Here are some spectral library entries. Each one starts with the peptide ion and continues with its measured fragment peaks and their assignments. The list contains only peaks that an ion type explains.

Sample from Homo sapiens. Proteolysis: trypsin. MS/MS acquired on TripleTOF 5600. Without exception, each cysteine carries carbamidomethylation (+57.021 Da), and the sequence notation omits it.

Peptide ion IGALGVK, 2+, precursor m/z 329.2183
mz[86.097] = 30 (immonium L/I) / mz[129.103] = 5 (y1-H2O+) / mz[130.085] = 4 (y1-NH3+) /
mz[147.113] = 7 (y1+) / mz[214.154] = 3 (a3+) / mz[242.150] = 36 (b3+) /
mz[270.181] = 2 (internal-LGV) / mz[303.203] = 25 (y3+) / mz[320.709] = 10 (precursor-NH3++) /
mz[416.288] = 100 (y4+) / mz[511.323] = 2 (b6+) / mz[527.322] = 41 (y6-NH3+) /
mz[544.346] = 48 (y6+)
Confidence: probable, 85%

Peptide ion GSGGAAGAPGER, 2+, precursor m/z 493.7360
mz[259.099] = 23 (b4+) / mz[329.163] = 23 (y7++) / mz[441.201] = 25 (y4-NH3+) /
mz[458.244] = 38 (y4+) / mz[512.249] = 23 (y5-NH3+) / mz[529.281] = 23 (y5+) /
mz[586.288] = 100 (y6+) / mz[657.329] = 76 (y7+) / mz[785.379] = 15 (y9+)
Confidence: secure, 99%